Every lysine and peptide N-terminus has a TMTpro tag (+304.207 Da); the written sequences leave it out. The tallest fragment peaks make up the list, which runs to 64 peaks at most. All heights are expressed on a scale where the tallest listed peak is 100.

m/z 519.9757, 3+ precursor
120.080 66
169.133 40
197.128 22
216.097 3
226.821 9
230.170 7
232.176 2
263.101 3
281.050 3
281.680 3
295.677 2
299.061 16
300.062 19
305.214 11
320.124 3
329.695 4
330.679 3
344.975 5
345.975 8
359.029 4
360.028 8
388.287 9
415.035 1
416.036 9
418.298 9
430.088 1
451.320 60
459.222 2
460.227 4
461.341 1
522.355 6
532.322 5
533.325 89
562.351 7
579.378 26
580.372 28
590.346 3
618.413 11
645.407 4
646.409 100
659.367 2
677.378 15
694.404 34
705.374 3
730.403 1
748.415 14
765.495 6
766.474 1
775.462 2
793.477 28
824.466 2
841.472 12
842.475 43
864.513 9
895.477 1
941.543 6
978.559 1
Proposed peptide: LDLFANEK
Probability: 0.99
Alternatives: n/a
Modified residues: only the fixed ones; Calculated mass: 1556.9059 Da; Mass error: -0.4 ppm; Explained intensity: 58%; Bonds covered: 7 of 7; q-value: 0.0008; Observed mass: 1556.905 Da; Residues whose order the peaks leave open: none
Annotation:
mz,ion
120.080,immonium F
281.680,y2-H2O++
305.214,whole tag
418.298,b1
451.320,y1
533.325,b2
562.351,y2-H2O
618.413,a3
646.409,b3
677.378,y3-NH3
694.404,y3
748.415,y4-NH3
775.462,b4-H2O
793.477,b4
864.513,b5
895.477,y5-NH3
978.559,b6

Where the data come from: The digestion used trypsin. Tandem mass spectra were obtained on Orbitrap Fusion Lumos.